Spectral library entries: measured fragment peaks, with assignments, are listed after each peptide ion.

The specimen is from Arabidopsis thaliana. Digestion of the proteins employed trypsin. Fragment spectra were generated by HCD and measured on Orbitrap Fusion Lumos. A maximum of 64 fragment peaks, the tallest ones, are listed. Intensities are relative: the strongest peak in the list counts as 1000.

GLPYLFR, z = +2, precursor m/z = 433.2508
[718.392 27]
[695.388 813] y5
[678.363 47] y5-NH3
[677.379 15]
[661.363 12]
[613.368 21]
[598.335 920] y4
[581.310 25] y4-NH3
[530.330 11]
[521.277 12] internal-PYLF
[493.281 10]
[456.318 18]
[435.272 693] y3
[418.246 37] y3-NH3
[400.234 11]
[374.208 72] internal-LPY
[348.198 1000] y5++
[322.188 135] y2
[305.162 60] y2-NH3
[277.155 17] internal-YL
[268.166 11] b3
[261.159 18] internal-LF
[261.124 236] internal-PY
[260.198 12]
[249.160 11] internal-YL-CO
[249.124 12]
[233.164 11] internal-LF-CO
[233.129 511] internal-PY-CO
[229.119 11]
[228.135 11]
[201.124 53]
[197.129 16]
[187.144 42]
[175.119 180] y1
[173.129 13]
[171.113 170] b2
[169.134 12]
[159.092 51]
[158.093 22] y1-NH3
[147.113 27]
[143.118 914] a2
[136.076 59] Y immonium
[130.086 14]
[130.065 13]
[129.102 50]
[120.081 91] F immonium
[110.071 21]
[104.053 17]
ID confidence: 99%

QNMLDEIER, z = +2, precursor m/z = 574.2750
[1030.450 36]
[1019.480 126] y8
[960.527 46]
[933.496 79]
[932.492 40]
[918.484 33]
[905.438 445] y7
[819.410 125]
[818.409 62]
[816.499 38]
[784.389 38]
[774.398 575] y6
[745.464 38]
[704.380 41]
[674.346 49]
[661.315 1000] y5
[643.304 51] y5-H2O
[628.339 40]
[603.310 39]
[585.242 34]
[584.251 74] b5-H2O
[565.269 970] precursor-H2O++
[556.757 132]
[556.265 47]
[546.288 408] y4
[528.277 58] y4-H2O
[474.267 35]
[470.209 45] b4-NH3
[469.225 33] b4-H2O
[442.213 44]
[425.186 54]
[417.246 174] y3
[391.730 41]
[374.150 80] b3
[357.123 293] b3-NH3
[356.139 66] b3-H2O
[340.096 158]
[329.129 37]
[312.102 37]
[304.162 123] y2
[287.135 42] y2-NH3
[281.125 218]
[264.098 61]
[243.109 164] b2
[232.140 34]
[229.118 40] internal-LD
[226.082 166] b2-NH3
[225.098 182] b2-H2O
[217.137 56]
[214.119 75]
[201.123 90] internal-LD-CO
[198.087 100]
[197.103 55]
[183.149 42]
[181.061 47]
[178.349 49]
[175.119 242] y1
[173.128 73]
[159.113 46]
[147.113 51]
[136.076 69]
[129.102 72]
[120.081 72]
[110.071 83]
ID confidence: 99%